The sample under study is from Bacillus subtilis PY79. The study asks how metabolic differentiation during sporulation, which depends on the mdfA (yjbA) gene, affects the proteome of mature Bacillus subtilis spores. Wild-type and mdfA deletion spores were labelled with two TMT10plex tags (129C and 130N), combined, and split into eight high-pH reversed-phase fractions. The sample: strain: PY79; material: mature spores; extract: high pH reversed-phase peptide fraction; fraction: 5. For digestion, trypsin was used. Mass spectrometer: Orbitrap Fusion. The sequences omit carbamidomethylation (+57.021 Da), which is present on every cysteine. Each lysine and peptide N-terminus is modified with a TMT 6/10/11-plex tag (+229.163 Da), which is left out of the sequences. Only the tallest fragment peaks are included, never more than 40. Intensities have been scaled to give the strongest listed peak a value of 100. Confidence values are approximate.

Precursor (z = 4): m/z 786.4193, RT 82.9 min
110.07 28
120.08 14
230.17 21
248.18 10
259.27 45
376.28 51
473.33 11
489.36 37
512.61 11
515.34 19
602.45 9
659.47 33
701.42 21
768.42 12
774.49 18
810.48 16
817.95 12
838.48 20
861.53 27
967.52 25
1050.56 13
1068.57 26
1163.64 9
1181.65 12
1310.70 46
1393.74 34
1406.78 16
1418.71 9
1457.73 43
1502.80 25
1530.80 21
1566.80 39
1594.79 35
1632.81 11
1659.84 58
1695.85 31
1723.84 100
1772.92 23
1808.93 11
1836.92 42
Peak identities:
- y1 +K, 376.28
- y2 +I, 489.36
- y3 +L, 602.45
- y4 +G, 659.47
- y5 +N[Deamidated], 774.49
- y6 +S, 861.53
- b3 +TLA, 515.34
- b4 +W, 701.42
- b5 +H, 838.48
- b6 +E, 967.52
- b7 +T, 1068.57
- b8 +L, 1181.65
- b9 +E, 1310.70
- b10 +M[Oxidation], 1457.73
- b11 +H, 1594.79
- b12 +E, 1723.84
- b13 +L, 1836.92
- b7-H2O, 1050.56
- b8-H2O, 1163.64
- b10-CH4SO, 1393.74
- b11-CH4SO, 1530.80
- b12-CH4SO, 1659.84
- b13-CH4SO, 1772.92
- a5, 810.48
- a11, 1566.80
- a12, 1695.85
- a13, 1808.93
- immonium H, 110.07
- immonium F, 120.08
- tag ion, 230.17
Putative peptide: TLAWHETLEM[Oxidation]HELVAFQSN[Deamidated]GLIK - near certain, 98%
Modifications: oxidation on M10 and deamidation on N19; Calculated monoisotopic mass: 3141.6575 Da; Share of listed intensity explained: 84%; Backbone bonds with an ion: 17 of 22; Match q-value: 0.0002; Measured neutral mass: 3141.648 Da; Order taken from the database: T1-A3, V14-Q17